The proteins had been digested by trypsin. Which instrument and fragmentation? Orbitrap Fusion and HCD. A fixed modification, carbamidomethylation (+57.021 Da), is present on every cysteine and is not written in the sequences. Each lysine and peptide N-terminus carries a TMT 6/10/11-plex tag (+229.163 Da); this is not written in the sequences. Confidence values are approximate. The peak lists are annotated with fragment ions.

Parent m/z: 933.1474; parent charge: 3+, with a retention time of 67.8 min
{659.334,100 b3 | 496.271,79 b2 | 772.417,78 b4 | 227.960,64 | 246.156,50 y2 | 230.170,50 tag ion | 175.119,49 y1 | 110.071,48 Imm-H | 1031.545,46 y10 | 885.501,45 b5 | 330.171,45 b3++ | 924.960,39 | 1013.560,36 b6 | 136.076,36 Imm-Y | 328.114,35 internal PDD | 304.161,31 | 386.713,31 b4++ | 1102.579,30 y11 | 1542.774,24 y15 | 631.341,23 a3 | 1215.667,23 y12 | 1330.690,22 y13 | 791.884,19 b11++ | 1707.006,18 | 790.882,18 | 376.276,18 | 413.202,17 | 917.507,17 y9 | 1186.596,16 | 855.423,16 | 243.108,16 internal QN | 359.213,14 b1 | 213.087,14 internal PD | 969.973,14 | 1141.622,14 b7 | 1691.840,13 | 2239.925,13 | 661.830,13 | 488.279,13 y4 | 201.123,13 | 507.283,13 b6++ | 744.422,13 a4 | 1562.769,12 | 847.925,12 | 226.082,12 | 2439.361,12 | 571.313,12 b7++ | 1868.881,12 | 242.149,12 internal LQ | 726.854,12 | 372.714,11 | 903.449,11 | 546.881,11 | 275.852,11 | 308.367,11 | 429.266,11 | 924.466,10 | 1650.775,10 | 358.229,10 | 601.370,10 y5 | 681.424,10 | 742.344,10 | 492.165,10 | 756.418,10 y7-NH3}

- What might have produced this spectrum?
  EHYILQQNPDDLANGSATIIEAR
Estimated confidence: almost certain

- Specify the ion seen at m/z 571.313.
  m/z 571.313 corresponds to b7++, i.e. the first 7 residues (EHYILQQ), charge 2+.

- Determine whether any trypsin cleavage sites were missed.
  Zero missed sites.

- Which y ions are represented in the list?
  y1, y2, y4, y5, y9, y10, y11, y12, y13 and y15.